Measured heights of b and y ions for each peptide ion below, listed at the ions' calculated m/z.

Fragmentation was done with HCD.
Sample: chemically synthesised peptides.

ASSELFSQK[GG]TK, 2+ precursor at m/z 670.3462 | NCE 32
147.113|5[y1] 159.076|9[b2] 246.108|3[b3]
248.160|9[y2] 353.198|1[y5^2] 375.151|16[b4]
426.732|3[y6^2] 483.274|3[y7^2] 488.235|7[b5]
490.298|24[y3] 591.312|3[y9^2] 618.357|12[y4]
634.828|2[y10^2] 635.304|2[b6] 705.389|80[y5]
852.457|100[y6] 965.541|40[y7] 1094.584|10[y8]
1181.616|9[y9]

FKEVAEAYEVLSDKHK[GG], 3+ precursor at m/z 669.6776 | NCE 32
261.156|38[y1] 276.171|33[b2] 398.215|53[y2]
405.213|21[b3] 421.230|23[y6^2] 526.310|25[y3]
616.817|19[y9^2] 641.337|24[y4] 728.369|97[y5]
752.376|37[y12^2] 775.398|30[b7] 841.453|100[y6]
866.431|27[y14^2] 938.462|24[b8] 940.521|41[y7]
1067.504|36[b9] 1069.564|29[y8] 1166.573|21[b10]
1232.627|17[y9]

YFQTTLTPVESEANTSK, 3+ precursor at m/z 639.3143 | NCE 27
147.113|8[y1] 234.145|7[y2] 311.139|37[b2]
520.273|26[y5] 531.259|100[y10^2] 540.245|10[b4]
581.783|21[y11^2] 641.293|8[b5] 649.315|8[y6]
736.347|54[y7] 754.377|9[b6] 855.425|8[b7]
865.390|67[y8] 964.458|15[y9] 1061.511|60[y10]
1162.559|7[y11]

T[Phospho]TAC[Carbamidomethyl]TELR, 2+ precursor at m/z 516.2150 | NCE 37
175.119|15[y1] 288.203|29[y2] 339.666|6[y5^2]
417.246|9[y3] 518.293|33[y4] 678.324|100[y5]
749.361|50[y6] 850.409|43[y7]